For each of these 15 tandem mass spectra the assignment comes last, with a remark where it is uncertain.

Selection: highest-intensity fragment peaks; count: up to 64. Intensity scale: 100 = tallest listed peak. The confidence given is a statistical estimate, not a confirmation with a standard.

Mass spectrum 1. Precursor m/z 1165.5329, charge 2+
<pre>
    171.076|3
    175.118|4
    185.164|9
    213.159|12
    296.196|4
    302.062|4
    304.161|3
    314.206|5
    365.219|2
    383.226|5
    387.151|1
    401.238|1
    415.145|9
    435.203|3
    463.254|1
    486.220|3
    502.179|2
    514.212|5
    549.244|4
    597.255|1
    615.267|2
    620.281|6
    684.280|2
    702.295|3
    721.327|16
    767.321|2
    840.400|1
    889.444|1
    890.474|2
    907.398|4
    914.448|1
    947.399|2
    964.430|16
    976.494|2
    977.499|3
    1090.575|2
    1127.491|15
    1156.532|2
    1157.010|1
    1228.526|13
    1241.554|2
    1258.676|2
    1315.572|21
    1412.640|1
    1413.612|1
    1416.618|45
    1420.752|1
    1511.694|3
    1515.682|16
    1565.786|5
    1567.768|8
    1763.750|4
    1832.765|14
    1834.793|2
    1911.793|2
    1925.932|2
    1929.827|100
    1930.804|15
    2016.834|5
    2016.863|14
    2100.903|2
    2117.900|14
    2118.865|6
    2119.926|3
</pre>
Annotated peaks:
175.118,y1 +R
304.161,y2 +E
435.203,y3 +M
549.244,y4 +N
620.281,y5 +A
1929.827,y17
2016.863,y18 +S
2117.900,y19 +T
213.159,b2 +LV
314.206,b3 +T
401.238,b4 +S
597.255,y10-17(2+)
296.196,b3-18
383.226,b4-18
702.295,b7-18
914.448,b9-18
185.164,a2
1156.532,p-18(2+)
1157.010,p-17(2+)
Peptide candidates:
- LVTSP[Oxidation]CCIVTSTYGWT[Dehydrated]ANMER - long shot, 20%
- LVTSPCCIVTSTYGW[Oxidation]T[Dehydrated]ANMER - long shot, 20%

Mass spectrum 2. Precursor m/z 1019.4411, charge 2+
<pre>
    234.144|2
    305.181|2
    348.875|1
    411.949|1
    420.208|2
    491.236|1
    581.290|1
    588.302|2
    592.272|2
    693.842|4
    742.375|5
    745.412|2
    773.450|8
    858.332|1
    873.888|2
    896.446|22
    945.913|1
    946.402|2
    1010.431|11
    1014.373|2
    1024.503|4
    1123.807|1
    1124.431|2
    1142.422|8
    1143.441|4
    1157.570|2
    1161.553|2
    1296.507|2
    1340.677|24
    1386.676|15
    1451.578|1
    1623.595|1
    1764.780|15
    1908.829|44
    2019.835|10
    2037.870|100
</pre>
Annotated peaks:
234.144,y2 +SK
305.181,y3 +A
420.208,y4 +D
588.302,y6 +PA
742.375,y8 +PG
896.446,y10 +PG
1024.503,y12 +GA
1161.553,y13 +H
581.290,y13(2+)
1386.676,y15 +PQ
693.842,y15(2+)
1014.373,b7
1142.422,b9 +GA
1296.507,b11 +PG
1124.431,b9-18
1010.431,p-18(2+)
2037.870,p
491.236,int(PQHGA)
Peptide candidates:
- ATC[Glutathione]APQHGAPGPGPADASK - very likely, 85%

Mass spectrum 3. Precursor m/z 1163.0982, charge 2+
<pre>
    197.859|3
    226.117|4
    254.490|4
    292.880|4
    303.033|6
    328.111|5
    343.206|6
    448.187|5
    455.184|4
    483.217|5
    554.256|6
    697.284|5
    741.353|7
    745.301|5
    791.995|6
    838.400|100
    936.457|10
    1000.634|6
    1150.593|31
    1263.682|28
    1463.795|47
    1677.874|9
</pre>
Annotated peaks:
936.457,y8
1150.593,y10 +TI
1263.682,y11 +L
1463.795,y13 +SI
1677.874,y15 +DV
483.217,b6-18
745.301,b8-18
Peptide candidates:
- DLGGGTFDVSILTIEDGIFEVK - toss-up, 60%

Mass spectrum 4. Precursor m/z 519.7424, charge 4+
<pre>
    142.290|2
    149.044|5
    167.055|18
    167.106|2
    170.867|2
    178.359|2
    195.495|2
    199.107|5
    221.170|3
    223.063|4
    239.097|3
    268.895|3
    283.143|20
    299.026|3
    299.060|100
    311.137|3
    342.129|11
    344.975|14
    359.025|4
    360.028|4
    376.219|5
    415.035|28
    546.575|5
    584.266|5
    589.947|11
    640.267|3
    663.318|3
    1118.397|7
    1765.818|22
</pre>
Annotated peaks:
376.219,y3 +TQK
663.318,y11(2+)
1765.818,y15
311.137,b2 +FY
1118.397,b9
283.143,a2
342.129,int(PED)
Peptide candidates:
- FYPEDVAEELIQDITQK plus a calcium ion in place of two protons (+37.947 Da), site not determined - toss-up, 40%

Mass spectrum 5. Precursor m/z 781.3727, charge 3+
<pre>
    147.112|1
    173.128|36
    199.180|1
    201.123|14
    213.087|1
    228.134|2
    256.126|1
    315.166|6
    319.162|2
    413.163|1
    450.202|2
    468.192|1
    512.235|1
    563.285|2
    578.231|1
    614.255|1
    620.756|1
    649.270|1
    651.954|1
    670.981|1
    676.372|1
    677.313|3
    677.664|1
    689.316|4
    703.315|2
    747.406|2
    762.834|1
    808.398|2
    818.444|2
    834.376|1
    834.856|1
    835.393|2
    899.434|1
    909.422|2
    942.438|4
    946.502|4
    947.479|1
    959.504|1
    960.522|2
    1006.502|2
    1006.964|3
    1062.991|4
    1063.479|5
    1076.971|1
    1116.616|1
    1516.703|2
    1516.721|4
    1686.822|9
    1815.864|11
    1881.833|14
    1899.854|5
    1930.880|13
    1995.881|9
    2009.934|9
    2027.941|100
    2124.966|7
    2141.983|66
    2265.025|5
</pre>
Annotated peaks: none made
Peptide candidates: no peptide assigned

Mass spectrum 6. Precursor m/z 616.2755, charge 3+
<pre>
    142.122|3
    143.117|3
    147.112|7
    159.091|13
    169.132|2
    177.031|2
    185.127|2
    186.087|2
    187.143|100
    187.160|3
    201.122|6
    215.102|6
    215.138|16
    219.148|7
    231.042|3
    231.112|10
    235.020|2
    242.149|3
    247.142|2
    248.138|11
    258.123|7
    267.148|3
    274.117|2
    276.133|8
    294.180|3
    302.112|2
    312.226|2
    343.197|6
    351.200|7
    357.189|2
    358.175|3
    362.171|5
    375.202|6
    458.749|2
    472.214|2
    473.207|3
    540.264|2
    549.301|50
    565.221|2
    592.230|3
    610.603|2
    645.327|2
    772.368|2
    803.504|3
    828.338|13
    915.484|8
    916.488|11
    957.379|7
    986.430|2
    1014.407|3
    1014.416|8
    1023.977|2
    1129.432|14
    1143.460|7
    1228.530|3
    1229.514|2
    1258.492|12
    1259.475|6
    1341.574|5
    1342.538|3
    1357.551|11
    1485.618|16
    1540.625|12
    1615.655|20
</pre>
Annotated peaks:
147.112,y1 +K
294.180,y2 +F
351.200,y3 +G
549.301,y5 +PT
957.379,y6 +C[Glutathione]
1143.460,y7 +W
1258.492,y8 +D
1357.551,y9 +V
215.138,b2 +TI
343.197,b3 +Q
1615.655,y11-17
187.143,a2
610.603,p-17(3+)
215.102,int(VD)
219.148,int(FV-28)
242.149,int(IQ)
247.142,int(FV)
248.138,int(QF-28)
274.117,int(DW-28)
276.133,int(QF)
302.112,int(DW)
362.171,int(FVD)
375.202,int(QFV)
159.091,Imm-W
Peptide candidates:
- TIQFVDWC[Glutathione]PTGFK - very likely, 90%

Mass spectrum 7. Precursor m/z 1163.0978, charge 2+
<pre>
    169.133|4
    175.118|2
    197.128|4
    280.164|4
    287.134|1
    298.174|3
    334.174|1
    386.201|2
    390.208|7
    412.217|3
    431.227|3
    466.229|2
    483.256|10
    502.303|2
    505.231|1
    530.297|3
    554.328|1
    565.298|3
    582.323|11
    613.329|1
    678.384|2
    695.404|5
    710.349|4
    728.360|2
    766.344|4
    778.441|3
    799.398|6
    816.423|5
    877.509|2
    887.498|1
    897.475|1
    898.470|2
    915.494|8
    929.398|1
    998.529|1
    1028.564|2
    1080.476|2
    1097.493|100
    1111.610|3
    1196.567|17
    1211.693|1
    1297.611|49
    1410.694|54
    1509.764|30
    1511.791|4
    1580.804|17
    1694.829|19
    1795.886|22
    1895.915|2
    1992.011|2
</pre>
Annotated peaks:
175.118,y1 +R
390.208,y3 +SQ
505.231,y4 +D
766.344,y6 +FN
929.398,y7 +Y
1097.493,y9 +PA
1196.567,y10 +V
1297.611,y11 +T
1410.694,y12 +I
1509.764,y13 +V
1580.804,y14 +A
1694.829,y15 +N
1795.886,y16 +T
1992.011,y18 +PV
334.174,b3 +LGY
431.227,b4 +P
530.297,b5 +V
816.423,b8 +TNA
915.494,b9 +V
1028.564,b10 +I
1080.476,y9-17
613.329,b6-18
728.360,b7-17
799.398,b8-17
897.475,b9-18
1111.610,b11-18
502.303,a5
887.498,a9
169.133,int(PV-28)
197.128,int(PV)
280.164,int(PVT-18)
287.134,int(TNA)
298.174,int(PVT)
386.201,int(VTNA)
412.217,int(PVTN)
483.256,int(PVTNA)
582.323,int(PVTNAV)
Peptide candidates:
- LGYPVTNAVITVPAYFNDSQR - near certain, 99%

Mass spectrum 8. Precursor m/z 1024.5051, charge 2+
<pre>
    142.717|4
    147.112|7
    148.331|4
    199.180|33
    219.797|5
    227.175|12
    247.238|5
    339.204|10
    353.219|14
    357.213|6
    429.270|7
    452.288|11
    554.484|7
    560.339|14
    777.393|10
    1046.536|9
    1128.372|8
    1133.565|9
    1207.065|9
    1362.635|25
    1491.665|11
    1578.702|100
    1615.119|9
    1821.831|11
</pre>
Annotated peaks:
147.112,y1 +K
560.339,y5
1046.536,y9
1133.565,y10 +S
1362.635,y12 +DN
1491.665,y13 +E
1578.702,y14 +S
1821.831,y17 +GSV
227.175,b2 +II
353.219,b4-18
452.288,b5-18
199.180,a2
357.213,int(IGSV)
Peptide candidates:
- IIGSVSEDNSEDEISNLVK - very likely, 90%

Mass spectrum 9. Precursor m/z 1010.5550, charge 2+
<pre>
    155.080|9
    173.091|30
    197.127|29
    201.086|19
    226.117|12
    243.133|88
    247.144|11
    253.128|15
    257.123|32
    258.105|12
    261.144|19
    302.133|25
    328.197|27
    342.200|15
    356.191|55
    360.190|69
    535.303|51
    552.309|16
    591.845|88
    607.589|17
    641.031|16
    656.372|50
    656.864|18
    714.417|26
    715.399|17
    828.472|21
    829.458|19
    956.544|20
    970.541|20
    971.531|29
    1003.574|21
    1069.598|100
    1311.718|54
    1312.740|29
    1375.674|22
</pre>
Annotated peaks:
261.144,y2 +EI
356.191,b5
552.309,b7 +PV
828.472,b9 +YL
970.541,b11 +AA
1069.598,b12 +V
1311.718,b14 +LE
243.133,y2-18
328.197,a5
226.117,int(GAP)
257.123,int(GAGA)
302.133,int(TAE)
342.200,int(VLE)
360.190,int(PVY)
Peptide candidates:
- VGAGAPVYLAAVLEYLTAEI - very likely, 90%

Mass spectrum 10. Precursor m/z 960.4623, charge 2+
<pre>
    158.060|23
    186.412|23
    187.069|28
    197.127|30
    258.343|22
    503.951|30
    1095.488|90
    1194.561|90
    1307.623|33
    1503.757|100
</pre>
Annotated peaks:
1095.488,y10
1194.561,y11 +V
1307.623,y12 +I
1503.757,y14 +PV
187.069,b2 +GE
197.127,int(PV)
Peptide candidates:
- GEETPVIVGSALC[Cysteinyl]ALEGR - long shot, 35%

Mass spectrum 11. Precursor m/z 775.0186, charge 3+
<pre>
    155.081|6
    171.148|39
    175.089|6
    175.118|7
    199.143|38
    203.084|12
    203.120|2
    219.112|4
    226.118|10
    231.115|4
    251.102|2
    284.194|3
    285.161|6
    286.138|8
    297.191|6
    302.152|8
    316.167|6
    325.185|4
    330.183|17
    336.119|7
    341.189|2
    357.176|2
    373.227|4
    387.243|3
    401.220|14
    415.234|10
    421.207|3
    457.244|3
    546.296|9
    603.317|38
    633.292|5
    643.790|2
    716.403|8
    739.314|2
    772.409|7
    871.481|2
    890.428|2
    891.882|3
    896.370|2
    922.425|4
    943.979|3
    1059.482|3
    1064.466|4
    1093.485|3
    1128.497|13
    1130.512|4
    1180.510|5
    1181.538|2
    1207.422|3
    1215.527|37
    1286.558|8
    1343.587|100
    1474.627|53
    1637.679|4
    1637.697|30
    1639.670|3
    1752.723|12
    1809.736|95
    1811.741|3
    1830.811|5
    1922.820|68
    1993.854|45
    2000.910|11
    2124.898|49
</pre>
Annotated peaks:
175.118,y1 +R
546.296,y5
603.317,y6 +G
716.403,y7 +I
1215.527,y12
1286.558,y13 +A
643.790,y13(2+)
1343.587,y14 +G
1474.627,y15 +M
1637.697,y16 +Y
1752.723,y17 +D
1809.736,y18 +G
1922.820,y19 +L
1993.854,y20 +A
2124.898,y21 +M
199.143,b2 +VV
330.183,b3 +M
401.220,b4 +A
1128.497,y11-18
896.370,y18-18(2+)
171.148,a2
373.227,a4
175.089,int(MA-28)
203.084,int(MA)
203.120,int(VM-28)
231.115,int(VM)
286.138,int(LGD)
302.152,int(VMA)
316.167,int(MAL)
336.119,int(GDY)
357.176,int(ALGD)
415.234,int(VMAL)
Peptide candidates:
- VVMALGDYMGAS[Dehydrated]CH[Oxidation]ACIGGTNVR - very likely, 90%

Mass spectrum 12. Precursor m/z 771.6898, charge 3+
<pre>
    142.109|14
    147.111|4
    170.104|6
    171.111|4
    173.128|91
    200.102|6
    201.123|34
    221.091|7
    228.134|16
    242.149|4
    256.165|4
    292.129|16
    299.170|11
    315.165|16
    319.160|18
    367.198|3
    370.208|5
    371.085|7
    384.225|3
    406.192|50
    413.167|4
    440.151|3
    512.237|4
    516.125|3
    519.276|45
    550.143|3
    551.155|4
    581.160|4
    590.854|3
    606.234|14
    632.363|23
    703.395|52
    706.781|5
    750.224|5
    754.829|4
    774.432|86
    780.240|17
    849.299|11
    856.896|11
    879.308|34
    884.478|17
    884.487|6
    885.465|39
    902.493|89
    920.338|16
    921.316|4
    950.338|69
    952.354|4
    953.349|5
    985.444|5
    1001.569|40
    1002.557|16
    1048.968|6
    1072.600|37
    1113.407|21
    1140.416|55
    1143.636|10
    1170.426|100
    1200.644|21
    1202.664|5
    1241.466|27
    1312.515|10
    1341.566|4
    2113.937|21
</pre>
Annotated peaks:
147.111,y1 +K
319.160,y3 +GD
406.192,y4 +S
519.276,y5 +L
632.363,y6 +I
703.395,y7 +A
774.432,y8 +A
902.493,y9 +Q
1001.569,y10 +V
1072.600,y11 +A
1143.636,y12 +A
1200.644,y13 +G
201.123,b2 +SI
315.165,b3 +N
780.240,b7
879.308,b8 +V
950.338,b9 +A
1113.407,b10 +Y
1170.426,b11 +G
1241.466,b12 +A
1312.515,b13 +A
884.487,y9-18
885.465,y9-17
173.128,a2
171.111,int(AV)
200.102,int(QA)
221.091,int(YG)
228.134,int(IN)
242.149,int(AVA)
256.165,int(AAI)
292.129,int(AYG)
299.170,int(AVQ)
370.208,int(AAVQ)
384.225,int(QAAI)
Peptide candidates:
- SINPDEAVAYGAAVQAAILSGDK and an iron(III) ion in place of three protons (+52.911 Da), position not fixed by the fragments - very likely, 90%

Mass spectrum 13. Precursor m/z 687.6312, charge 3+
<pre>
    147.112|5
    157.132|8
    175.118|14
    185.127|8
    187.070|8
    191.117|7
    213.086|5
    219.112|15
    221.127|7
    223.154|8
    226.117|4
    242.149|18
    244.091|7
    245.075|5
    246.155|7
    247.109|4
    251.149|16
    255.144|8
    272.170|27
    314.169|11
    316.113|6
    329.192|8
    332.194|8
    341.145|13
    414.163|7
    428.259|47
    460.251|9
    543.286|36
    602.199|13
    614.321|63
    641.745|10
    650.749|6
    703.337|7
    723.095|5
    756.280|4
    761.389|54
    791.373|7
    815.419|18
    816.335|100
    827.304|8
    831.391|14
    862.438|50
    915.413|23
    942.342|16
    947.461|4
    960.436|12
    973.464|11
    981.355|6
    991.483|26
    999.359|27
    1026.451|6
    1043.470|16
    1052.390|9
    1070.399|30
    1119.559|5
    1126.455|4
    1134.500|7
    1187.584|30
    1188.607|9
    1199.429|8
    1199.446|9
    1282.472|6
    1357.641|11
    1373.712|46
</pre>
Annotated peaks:
175.118,y1 +R
272.170,y2 +P
428.259,y4 +GV
543.286,y5 +D
614.321,y6 +A
761.389,y7 +F
862.438,y8 +T
991.483,y9 +E
251.149,b2 +HL
602.199,b4 +C[Cysteinyl]E
756.280,b6 +PG
827.304,b7 +A
414.163,b7(2+)
942.342,b8 +D
999.359,b9 +G
1070.399,b10 +A
1199.446,b11 +E
650.749,b12(2+) +T
255.144,y2-17
973.464,y9-18
981.355,b9-18
1052.390,b10-18
1282.472,b12-18
641.745,b12-18(2+)
223.154,a2
187.070,int(AD)
191.117,int(FA-28)
219.112,int(FA)
226.117,int(PGA)
244.091,int(GAD)
341.145,int(PGAD)
Peptide candidates:
- HLC[Cysteinyl]EPGADGAETFADGVPR - very likely, 85%

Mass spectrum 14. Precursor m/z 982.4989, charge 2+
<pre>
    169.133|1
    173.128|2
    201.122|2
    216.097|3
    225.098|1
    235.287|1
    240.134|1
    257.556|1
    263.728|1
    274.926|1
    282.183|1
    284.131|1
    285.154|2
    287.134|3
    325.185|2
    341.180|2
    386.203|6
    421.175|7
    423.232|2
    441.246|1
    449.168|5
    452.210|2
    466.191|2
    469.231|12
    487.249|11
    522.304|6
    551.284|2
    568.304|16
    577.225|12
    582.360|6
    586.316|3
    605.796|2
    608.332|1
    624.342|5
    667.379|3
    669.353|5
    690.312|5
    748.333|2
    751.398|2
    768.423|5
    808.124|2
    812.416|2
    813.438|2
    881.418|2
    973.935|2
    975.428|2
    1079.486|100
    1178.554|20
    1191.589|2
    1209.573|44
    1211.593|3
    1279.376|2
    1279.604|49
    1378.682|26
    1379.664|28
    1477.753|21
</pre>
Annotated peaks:
748.333,y6
1079.486,y9 +PAY
1178.554,y10 +V
1279.604,y11 +T
1378.682,y12 +V
201.122,b2 +TV
487.249,b5 +TNA
586.316,b6 +V
1477.753,b14
568.304,b6-18
667.379,b7-18
768.423,b8-18
173.128,a2
216.097,int(TN)
285.154,int(NAV)
287.134,int(TNA)
386.203,int(VTNA)
Peptide candidates:
- TVTNAVVTVPAYFND[Dehydrated]SQR - long shot, 30%
- TVTNAVVTVPAYFNDS[Dehydrated]QR - long shot, 5%

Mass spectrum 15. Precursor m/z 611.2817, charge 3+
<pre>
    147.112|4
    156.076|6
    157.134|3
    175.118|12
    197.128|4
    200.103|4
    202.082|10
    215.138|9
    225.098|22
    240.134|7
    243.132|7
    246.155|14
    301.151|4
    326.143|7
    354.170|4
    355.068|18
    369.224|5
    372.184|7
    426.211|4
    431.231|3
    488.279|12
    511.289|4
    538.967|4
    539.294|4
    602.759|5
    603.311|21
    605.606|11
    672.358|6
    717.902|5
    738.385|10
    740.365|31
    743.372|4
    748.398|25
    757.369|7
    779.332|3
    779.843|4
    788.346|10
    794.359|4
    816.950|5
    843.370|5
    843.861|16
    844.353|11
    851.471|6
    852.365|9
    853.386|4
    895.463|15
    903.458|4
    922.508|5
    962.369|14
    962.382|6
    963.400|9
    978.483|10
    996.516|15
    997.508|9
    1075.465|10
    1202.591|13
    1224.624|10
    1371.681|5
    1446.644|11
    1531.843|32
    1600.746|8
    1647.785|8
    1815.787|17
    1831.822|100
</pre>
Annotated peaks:
175.118,y1 +R
246.155,y2 +A
488.279,y4 +LE
603.311,y5 +D
740.365,y6 +H
962.382,y7 +C[Cysteinyl]
1075.465,y8 +I
602.759,y9(2+) +E
1446.644,y11 +LE
788.346,y12(2+) +E
852.365,y13(2+) +Q
757.369,b6
779.332,y12-18(2+)
779.843,y12-17(2+)
843.370,y13-18(2+)
843.861,y13-17(2+)
240.134,b2-17
605.606,p-17(3+)
1831.822,p
Peptide candidates:
- KQELEEIC[Cysteinyl]HDLEAR - very likely, 90%

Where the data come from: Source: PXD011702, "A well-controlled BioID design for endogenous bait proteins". Source species: Homo sapiens. HCT116 cells, doxorubicin 1 µM and biotin 50 µM for 24 h, RIPA lysis, streptavidin bead enrichment of biotinylated proteins, on-bead trypsin digestion, label-free LC-MS/MS on Q Exactive (HCD). Cleaved with trypsin. Instrument of acquisition: Q Exactive. Fragment m/z values are singly charged equivalents where a charge could be assigned, and as recorded otherwise.